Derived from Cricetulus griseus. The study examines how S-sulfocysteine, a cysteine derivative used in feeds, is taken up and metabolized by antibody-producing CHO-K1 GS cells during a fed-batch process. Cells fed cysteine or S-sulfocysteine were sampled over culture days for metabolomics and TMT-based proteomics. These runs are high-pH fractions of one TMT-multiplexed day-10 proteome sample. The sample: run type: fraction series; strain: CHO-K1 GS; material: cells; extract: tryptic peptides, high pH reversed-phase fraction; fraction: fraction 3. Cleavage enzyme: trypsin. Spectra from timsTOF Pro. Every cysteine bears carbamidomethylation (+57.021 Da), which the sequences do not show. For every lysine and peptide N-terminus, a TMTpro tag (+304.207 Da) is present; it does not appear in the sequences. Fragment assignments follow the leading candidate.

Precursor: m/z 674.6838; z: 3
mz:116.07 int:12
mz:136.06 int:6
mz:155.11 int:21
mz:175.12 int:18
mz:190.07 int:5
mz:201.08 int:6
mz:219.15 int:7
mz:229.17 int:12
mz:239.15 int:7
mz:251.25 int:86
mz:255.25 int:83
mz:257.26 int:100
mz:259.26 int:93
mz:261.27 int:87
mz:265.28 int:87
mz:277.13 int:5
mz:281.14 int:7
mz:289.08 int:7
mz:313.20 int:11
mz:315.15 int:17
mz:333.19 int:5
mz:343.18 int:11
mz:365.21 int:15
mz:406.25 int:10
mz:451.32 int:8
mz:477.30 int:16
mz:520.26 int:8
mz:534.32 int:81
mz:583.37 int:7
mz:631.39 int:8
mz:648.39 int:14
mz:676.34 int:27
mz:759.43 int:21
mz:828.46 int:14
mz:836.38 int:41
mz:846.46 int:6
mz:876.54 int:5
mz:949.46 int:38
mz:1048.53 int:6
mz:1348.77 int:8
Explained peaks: 175.12 (y1), 520.26 (y4), 676.34 (y6), 836.38 (y7), 949.46 (y8), 1048.53 (y9), 477.30 (b2), 534.32 (b3), 759.43 (b5), 846.46 (b6), 828.46 (b6-H2O)
Top hit: TAGPQSQVLCGVVMDR
Assignment confidence: 99%
PTMs: only the fixed ones | Chemical formula: C78[13C]7H145N23[15N]2O27S2 | Theoretical neutral mass: 2021.0359 Da | Mass error: -3.1 ppm | Bonds covered: 10 of 15 | Source protein: Alpha-adducin (Add1, A0A9J7J5W4) | Taxon: Cricetulus griseus | Precursor neutral mass: 2021.030 Da | Stretches of unproven order: T1-A2, P4-Q5, G11-V12, V13-D15